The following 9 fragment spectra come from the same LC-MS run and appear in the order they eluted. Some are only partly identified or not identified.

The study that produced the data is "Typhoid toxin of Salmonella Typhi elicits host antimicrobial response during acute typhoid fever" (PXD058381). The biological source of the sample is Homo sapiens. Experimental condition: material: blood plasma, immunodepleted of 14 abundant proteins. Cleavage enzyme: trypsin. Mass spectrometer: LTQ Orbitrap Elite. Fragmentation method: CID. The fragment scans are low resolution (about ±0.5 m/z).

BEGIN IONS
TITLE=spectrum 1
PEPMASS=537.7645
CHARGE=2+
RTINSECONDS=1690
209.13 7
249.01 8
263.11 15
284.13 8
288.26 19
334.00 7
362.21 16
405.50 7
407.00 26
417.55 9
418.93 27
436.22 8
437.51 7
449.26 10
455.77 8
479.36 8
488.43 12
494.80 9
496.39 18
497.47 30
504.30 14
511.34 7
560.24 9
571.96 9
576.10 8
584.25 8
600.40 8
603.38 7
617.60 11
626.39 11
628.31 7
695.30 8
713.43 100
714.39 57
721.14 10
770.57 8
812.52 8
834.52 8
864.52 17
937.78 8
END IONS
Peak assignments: y2+ +HK at 284.13 | y5+ +AAA at 497.47 | y6+ +E at 626.39 | y7+ +S at 713.43 | y8+ +V at 812.52 | y8++ at 407.00 | b2+ +[+27.9949]-YA at 263.11 | b3+ +V at 362.21 | b4+ +S at 449.26 | y5-H2O+ at 479.36 | y7-H2O+ at 695.30 | b5-H2O+ at 560.24 | y7+ 13C at 714.39
Best candidate: [+27.9949]-YAVSEAAAHK 85%
Species: Homo sapiens

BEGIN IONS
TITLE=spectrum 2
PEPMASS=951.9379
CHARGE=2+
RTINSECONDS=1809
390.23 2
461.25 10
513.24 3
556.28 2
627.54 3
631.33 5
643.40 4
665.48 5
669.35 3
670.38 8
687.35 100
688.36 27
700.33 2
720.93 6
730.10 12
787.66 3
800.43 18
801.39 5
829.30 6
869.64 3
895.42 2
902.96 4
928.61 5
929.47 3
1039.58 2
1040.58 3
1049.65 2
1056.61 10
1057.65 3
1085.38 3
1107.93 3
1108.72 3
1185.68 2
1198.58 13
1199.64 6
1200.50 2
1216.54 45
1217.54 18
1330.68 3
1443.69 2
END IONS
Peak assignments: y3+ +TNR at 390.23 | y4+ +A at 461.25 | y6+ +PE at 687.35 | y7+ +I at 800.43 | y8+ +K at 928.61 | y9+ +Q at 1056.61 | y10+ +E at 1185.68 | y12++ +GS at 665.48 | y13++ +E at 730.10 | b6+ at 631.33 | b11+ at 1216.54 | y6-H2O+ at 669.35 | y6-NH3+ at 670.38 | y9-NH3+ at 1039.58 | y13-H2O++ at 720.93 | b5-H2O+ at 556.28 | b7-H2O+ at 700.33 | b8-H2O+ at 829.30 | b10-H2O+ at 1085.38 | b11-H2O+ at 1198.58 | y6+ 13C at 688.36 | y7+ 13C at 801.39 | y8+ 13C at 929.47 | y9+ 13C at 1057.65 | b11+ 13C at 1217.54
Best candidate: [+27.9949]-ATEDEGSEQKIPEATNR 85%
Species: Homo sapiens

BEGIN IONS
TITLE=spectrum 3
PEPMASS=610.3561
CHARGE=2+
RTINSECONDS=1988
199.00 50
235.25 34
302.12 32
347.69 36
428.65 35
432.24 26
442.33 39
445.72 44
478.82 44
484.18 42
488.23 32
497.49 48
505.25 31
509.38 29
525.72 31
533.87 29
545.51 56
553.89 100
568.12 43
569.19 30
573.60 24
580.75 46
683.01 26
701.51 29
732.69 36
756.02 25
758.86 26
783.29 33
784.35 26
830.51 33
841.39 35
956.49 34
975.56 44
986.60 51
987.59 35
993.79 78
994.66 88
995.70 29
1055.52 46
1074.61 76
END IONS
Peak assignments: y5+ at 545.51 | y6+ +R at 701.51 | y7+ +E at 830.51 | y8+ +Y at 993.79 | y8++ at 497.49 | y9++ +L at 553.89 | b8+ at 986.60 | b8+ 13C at 987.59
Best candidate: LLYERPTLSK 99%
Species: Homo sapiens

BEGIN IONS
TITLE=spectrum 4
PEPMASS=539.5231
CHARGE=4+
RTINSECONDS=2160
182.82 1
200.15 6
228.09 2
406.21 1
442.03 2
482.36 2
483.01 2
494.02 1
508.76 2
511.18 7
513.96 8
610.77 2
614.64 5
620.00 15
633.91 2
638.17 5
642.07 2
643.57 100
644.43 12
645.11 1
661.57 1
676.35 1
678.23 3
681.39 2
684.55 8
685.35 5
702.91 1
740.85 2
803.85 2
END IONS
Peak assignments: y12++ or b14++ at 643.57
Best candidate: IADVTSGLIGGEDGRVYVYNG 60%

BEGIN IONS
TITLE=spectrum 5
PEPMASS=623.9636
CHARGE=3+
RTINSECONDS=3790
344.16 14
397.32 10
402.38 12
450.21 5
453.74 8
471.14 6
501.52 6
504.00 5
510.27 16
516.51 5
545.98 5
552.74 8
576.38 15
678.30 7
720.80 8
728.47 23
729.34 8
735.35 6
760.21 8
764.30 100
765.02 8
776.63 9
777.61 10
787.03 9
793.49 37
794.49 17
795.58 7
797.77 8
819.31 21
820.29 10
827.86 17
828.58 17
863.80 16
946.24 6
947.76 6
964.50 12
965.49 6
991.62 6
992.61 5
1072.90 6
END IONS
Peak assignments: y4+ at 510.27 | y6+ +PW at 793.49 | y7++ +L at 453.74 | y11++ at 728.47 | y12++ +A at 764.30 | y13++ +Q at 827.86 | y14++ +A at 863.80 | y14+++ at 576.38 | b4+ at 344.16 | b9+ at 964.50 | b14++ at 797.77 | y6++ or b5-H2O+ at 397.32 | y6+ 13C at 794.49 | b9+ 13C at 965.49
Best candidate: SGAQATW[+31.9898]TELPWPHEK 85%
Species: Homo sapiens

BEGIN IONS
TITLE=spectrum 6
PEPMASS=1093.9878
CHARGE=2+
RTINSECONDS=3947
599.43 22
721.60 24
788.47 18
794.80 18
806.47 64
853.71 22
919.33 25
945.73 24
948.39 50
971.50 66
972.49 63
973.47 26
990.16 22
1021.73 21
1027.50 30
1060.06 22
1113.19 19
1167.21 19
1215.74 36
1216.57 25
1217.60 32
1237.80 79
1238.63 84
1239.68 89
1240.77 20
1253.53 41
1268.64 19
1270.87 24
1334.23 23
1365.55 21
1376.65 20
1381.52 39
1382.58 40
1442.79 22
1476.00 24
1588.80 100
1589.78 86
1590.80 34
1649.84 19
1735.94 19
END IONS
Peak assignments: y8+ at 971.50 | y10+ +EN[+0.9840] at 1215.74 | y13+ +PYL at 1588.80 | y13++ at 794.80 | y14+ +F at 1735.94 | b4+ or y10-H2O++ at 599.43 | y13+ 13C at 1589.78
Best candidate: KC[+57.0215]YFPYLEN[+0.9840]GYNQNYGR 35%

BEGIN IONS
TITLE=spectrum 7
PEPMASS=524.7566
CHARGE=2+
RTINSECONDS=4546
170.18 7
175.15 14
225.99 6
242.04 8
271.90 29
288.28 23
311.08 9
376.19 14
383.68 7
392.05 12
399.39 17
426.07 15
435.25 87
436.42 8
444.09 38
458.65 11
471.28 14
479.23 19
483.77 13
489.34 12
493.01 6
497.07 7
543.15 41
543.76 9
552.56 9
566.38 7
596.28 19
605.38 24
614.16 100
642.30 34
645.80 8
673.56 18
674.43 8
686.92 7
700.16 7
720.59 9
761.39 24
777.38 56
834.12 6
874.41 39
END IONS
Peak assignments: y1+ +R at 175.15 | y2+ +I at 288.28 | y3+ +F at 435.25 | y5+ +VA at 605.38 | y7+ +GD at 777.38 | b5+ at 444.09 | b6+ +V at 543.15 | b7+ +A at 614.16 | b8+ +F at 761.39 | b9+ +I at 874.41 | y4-NH3+ at 489.34 | b4-H2O+ at 311.08 | b5-H2O+ at 426.07 | b7-H2O+ at 596.28 | y3+ 13C at 436.42
Best candidate: [+27.9949]-DGAGDVAFIR 90%
Species: Homo sapiens

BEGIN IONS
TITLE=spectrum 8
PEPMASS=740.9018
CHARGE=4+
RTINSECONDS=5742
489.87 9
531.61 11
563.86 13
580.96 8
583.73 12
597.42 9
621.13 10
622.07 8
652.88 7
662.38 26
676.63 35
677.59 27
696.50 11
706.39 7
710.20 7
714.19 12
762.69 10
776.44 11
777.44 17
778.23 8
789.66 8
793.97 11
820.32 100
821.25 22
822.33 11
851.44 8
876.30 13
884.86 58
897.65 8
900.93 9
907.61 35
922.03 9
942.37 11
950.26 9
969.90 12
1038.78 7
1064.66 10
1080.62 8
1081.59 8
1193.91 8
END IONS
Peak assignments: y8++ at 489.87 | y11++ +PEF at 676.63 | y13++ +LS at 776.44 | y14++ +S at 820.32 | y15++ +E at 884.86 | y17++ +GL at 969.90 | y19+++ +SN[+0.9840] at 714.19 | y24+++ at 907.61 | b10+ at 1080.62 | b11++ +L at 597.42 | b13-H2O++ at 696.50 | a6+ at 706.39
Best candidate: LQELHLSSN[+0.9840]GLESLSPEFLRPVPQLR 45%; alternatively LQELHLSSNGLESLSPEFLRPVPQ[+0.9840]LR 35%
Positional isomers that this scan does not fully resolve.

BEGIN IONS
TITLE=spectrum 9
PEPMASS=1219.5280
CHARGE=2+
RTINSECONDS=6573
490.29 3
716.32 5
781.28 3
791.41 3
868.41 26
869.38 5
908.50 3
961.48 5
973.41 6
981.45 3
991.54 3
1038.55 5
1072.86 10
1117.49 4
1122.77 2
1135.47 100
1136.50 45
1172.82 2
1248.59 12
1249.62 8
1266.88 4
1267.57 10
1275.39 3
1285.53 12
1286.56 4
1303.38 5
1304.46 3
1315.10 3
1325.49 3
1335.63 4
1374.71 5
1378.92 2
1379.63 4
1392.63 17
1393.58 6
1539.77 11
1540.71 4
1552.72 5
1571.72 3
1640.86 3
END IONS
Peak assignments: y4+ at 490.29 | y7+ +SMC[+57.0215] at 868.41 | y8+ +L at 981.45 | y9+ +G at 1038.55 | y10+ +P at 1135.47 | y11+ +L at 1248.59 | y12+ +S at 1335.63 | y13+ +G at 1392.63 | y14+ +F at 1539.77 | y20++ at 1072.86 | y10-H2O+ at 1117.49 | y13-H2O+ at 1374.71 | b12-H2O+ at 1285.53 | b15-H2O+ at 1552.72 | y7+ 13C at 869.38 | y10+ 13C at 1136.50 | y11+ 13C at 1249.62 | y13+ 13C at 1393.58 | y14+ 13C at 1540.71
Best candidate: MYSVN[-17.0265]GYTFGSLPGLSMC[+57.0215]AEDR 65%